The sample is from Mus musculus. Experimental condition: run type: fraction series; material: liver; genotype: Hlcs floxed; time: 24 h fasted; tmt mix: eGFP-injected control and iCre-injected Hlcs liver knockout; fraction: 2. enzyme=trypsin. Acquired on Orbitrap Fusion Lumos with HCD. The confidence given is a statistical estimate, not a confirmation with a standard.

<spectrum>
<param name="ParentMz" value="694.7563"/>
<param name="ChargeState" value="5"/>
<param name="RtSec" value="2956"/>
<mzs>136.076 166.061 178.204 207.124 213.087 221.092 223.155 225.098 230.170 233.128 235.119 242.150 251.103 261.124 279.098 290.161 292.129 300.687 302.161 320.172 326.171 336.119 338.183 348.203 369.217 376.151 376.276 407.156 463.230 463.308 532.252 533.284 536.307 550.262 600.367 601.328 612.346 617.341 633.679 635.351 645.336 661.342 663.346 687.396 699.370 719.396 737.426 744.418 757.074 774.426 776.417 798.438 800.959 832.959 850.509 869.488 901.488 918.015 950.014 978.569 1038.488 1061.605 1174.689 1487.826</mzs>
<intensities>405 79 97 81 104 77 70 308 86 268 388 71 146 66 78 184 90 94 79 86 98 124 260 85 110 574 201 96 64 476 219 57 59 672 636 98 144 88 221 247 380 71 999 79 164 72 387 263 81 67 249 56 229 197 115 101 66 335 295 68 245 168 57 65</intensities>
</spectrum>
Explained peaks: 376.28 [y1 +K[TMT6plex]]; 463.31 [y2 +S]; 600.37 [y3 +H]; 300.69 [y3^2+]; 737.43 [y4 +H]; 369.22 [y4^2+]; 850.51 [y5 +L]; 978.57 [y6 +Q]; 719.40 [y10^2+]; 776.42 [y11^2+ +N]; 832.96 [y12^2+ +I]; 901.49 [y13^2+ +H]; 601.33 [y13^3+]; 950.01 [y14^2+ +P]; 633.68 [y14^3+]; 757.07 [y18^3+]; 225.10 [b2 +HS]; 338.18 [b3 +L]; 550.26 [b5 +PD]; 663.35 [b6 +L]; 1038.49 [b9 +PYD]; 223.16 [y2-18^2+]; 1061.61 [y7-64]; 1174.69 [y8-64]; 687.40 [y10-64^2+]; 1487.83 [y11-64]; 744.42 [y11-64^2+]; 800.96 [y12-64^2+]; 869.49 [y13-64^2+]; 918.02 [y14-64^2+]; 320.17 [b3-18]; 532.25 [b5-18]; 645.34 [b6-18]; 635.35 [a6]; 207.12 [internal PH-28]; 213.09 [internal PD]; 221.09 [internal YG]; 233.13 [internal PY-28]; 235.12 [internal PH]; 242.15 [internal QI]; 251.10 [internal YD-28]; 261.12 [internal PY]; 279.10 [internal YD]; 292.13 [internal YGA]; 326.17 [internal LPD]; 336.12 [internal DYG]; 348.20 [internal PHI]; 376.15 [internal PYD]; 407.16 [internal DYGA]; 533.28 [internal PHINA]; 661.34 [internal PHINAQ]; 136.08 [Imm-Y]; 230.17 [cleaved tag]
Proposed peptides:
#1 HSLPDLPYDYGALEPHINAQIM[Oxidation]QLHHSK[TMT6plex] | 99%
Precursor error: -0.0 ppm; Bond coverage: 17 of 27; Source protein: Superoxide dismutase [Mn], mitochondrial (Sod2, P09671); Location: 26-53; Residues the ladder does not order: H1-S2, P4-D5, P7-D9, G11-E14, A19-M22